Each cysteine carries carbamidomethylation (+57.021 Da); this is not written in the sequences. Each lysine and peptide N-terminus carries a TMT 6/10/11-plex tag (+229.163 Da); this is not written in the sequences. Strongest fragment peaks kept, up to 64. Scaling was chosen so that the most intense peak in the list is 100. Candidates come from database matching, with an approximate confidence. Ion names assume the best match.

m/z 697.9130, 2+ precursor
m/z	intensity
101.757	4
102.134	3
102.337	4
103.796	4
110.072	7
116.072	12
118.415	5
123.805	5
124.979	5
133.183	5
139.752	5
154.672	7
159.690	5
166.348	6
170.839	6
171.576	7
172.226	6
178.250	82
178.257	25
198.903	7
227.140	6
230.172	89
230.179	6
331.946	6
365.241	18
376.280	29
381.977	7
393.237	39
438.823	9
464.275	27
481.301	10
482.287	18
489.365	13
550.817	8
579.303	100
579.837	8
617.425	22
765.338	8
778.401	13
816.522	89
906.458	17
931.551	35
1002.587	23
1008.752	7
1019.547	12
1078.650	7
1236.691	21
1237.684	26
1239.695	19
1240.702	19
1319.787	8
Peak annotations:
cleaved tag: 230.172
a1: 365.241
y1: 376.280
b1: 393.237
b2: 464.275
y2: 489.365
b3: 579.303
y3: 617.425
b5: 778.401
y5: 816.522
b6: 906.458
y6: 931.551
y7: 1002.587
b7: 1019.547
Call: YAN[+0.9840]AQQLK, probability 99%
Modified residues: deamidation on N3
Theoretical neutral mass: 1393.7971 Da
Mass error: +10.3 ppm
Cleavages seen: 6 of 7
Source protein: FAD linked oxidase domain protein (Dhaf_4383, B8FVI6)
Species: Desulfitobacterium hafniense
Neutral mass: 1393.811 Da
Residues the ladder does not order: A4-Q5

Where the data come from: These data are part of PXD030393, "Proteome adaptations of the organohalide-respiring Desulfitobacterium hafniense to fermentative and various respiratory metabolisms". The sample was taken from Desulfitobacterium hafniense DCB-2. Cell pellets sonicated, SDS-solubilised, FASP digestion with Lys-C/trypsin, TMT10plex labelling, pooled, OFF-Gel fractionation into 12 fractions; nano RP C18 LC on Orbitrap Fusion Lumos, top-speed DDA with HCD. Recorded for this sample: strain: DCB-2; material: cells; extract: OFF-Gel peptide fraction; fraction: 08. The peptides come from proteins digested with trypsin. Spectra were acquired by HCD fragmentation; the instrument was Orbitrap Fusion Lumos.